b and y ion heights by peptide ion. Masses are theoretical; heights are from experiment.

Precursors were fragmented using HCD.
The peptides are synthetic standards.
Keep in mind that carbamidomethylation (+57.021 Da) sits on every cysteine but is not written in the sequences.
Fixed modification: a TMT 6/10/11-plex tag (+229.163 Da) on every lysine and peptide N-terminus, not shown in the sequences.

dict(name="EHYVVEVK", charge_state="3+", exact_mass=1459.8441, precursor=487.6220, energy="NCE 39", mz_values=[248.639, 330.171, 359.213, 376.276, 379.705, 429.240, 475.344, 496.272, 604.387, 659.335, 703.455, 758.403, 802.524], intensity_values=[13, 23, 23, 38, 7, 1, 29, 100, 27, 24, 18, 5, 3], label=["b2²⁺", "b3²⁺", "b1", "y1", "b4²⁺", "b5²⁺", "y2", "b2", "y3", "b3", "y4", "b4", "y5"])

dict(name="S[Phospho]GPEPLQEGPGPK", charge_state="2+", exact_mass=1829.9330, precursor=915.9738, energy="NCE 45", mz_values=[376.276, 397.169, 454.190, 473.328, 530.350, 627.403, 680.285, 684.424, 813.467, 941.525, 1151.662], intensity_values=[32, 28, 5, 100, 36, 82, 10, 59, 13, 6, 6], label=["y1", "b1", "b2", "y2", "y3", "y4", "b4", "y5", "y6", "y7", "y9"])

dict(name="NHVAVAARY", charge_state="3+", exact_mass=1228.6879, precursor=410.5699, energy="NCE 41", mz_values=[241.140, 290.674, 326.192, 338.182, 344.213, 409.219, 480.257, 481.272, 579.325, 580.340, 650.362, 651.378, 749.430], intensity_values=[11, 2, 2, 2, 100, 3, 16, 70, 11, 5, 19, 7, 1], label=["b2²⁺", "b3²⁺", "b4²⁺", "y2", "b1", "y3", "y4", "b2", "y5", "b3", "y6", "b4", "y7"])

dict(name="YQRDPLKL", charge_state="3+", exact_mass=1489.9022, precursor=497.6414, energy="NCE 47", mz_values=[132.102, 339.200, 350.252, 393.234, 396.714, 445.240, 489.360, 501.782, 521.292, 549.845, 602.444, 677.393, 699.497, 792.420, 814.524, 1002.557], intensity_values=[5, 40, 2, 100, 88, 5, 81, 4, 53, 2, 23, 5, 41, 5, 4, 5], label=["y1", "b3²⁺", "y4²⁺", "b1", "b4²⁺", "b5²⁺", "y2", "b6²⁺", "b2", "y7²⁺", "y3", "b3", "y4", "b4", "y5", "b6"])